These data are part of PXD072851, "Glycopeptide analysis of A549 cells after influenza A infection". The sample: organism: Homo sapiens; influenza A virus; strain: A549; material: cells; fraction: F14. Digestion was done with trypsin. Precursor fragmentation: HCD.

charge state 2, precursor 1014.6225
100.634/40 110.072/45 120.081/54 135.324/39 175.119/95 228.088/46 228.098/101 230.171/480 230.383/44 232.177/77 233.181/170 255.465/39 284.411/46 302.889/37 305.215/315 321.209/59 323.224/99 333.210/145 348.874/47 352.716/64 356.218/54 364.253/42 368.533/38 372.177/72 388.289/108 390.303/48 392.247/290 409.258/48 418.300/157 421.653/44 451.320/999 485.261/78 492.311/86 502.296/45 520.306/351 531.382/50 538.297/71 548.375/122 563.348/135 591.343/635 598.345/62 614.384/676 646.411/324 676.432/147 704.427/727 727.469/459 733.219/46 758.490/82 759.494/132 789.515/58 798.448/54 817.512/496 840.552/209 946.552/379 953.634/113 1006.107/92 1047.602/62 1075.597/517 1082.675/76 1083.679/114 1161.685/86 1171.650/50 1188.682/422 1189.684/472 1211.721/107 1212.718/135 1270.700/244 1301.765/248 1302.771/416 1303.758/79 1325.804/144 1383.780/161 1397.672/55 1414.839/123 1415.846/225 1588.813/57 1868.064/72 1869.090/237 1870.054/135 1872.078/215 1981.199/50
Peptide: [TMTpro]-SQALIEELLLYK[TMTpro], probability 90%
Elemental formula: C82[13C]14H160N16[15N]4O26
Backbone bonds with an ion: 11 of 11
From protein: Regulation of nuclear pre-mRNA domain-containing protein 2 (RPRD2, Q5VT52)
Location: 190-201
Matched peaks: 305.22 (intact tag) | 356.22 (internal-LIE) | 364.25 (a1) | 372.18 (internal-IEE) | 392.25 (b1) | 451.32 (y1) | 485.26 (internal-LIEE) | 492.31 (a2) | 502.30 (b2-H2O) | 520.31 (b2) | 563.35 (a3) | 591.34 (b3) | 614.38 (y2) | 676.43 (a4) | 704.43 (b4) | 727.47 (y3) | 789.52 (a5) | 817.51 (b5) | 840.55 (y4) | 946.55 (b6) | 953.63 (y5) | 1006.11 (parent-NH3²⁺) | 1047.60 (a7) | 1075.60 (b7) | 1082.68 (y6) | 1171.65 (b8-NH3) | 1188.68 (b8) | 1189.68 (b8 isotope) | 1211.72 (y7) | 1212.72 (y7 isotope) | 1301.77 (b9) | 1414.84 (b10)